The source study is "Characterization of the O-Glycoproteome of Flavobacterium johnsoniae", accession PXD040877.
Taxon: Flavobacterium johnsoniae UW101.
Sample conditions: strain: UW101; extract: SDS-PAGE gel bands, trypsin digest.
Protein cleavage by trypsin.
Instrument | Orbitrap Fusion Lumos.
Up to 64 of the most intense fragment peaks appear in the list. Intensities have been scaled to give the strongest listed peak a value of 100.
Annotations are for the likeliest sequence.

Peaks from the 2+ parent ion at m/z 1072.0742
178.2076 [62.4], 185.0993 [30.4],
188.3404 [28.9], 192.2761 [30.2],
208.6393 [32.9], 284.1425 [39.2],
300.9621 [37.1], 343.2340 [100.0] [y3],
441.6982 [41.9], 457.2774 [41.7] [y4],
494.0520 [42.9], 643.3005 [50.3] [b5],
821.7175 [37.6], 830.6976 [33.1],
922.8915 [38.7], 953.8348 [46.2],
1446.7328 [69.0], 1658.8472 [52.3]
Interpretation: ERELDAIQYVIDQINPVK
Probability: 60%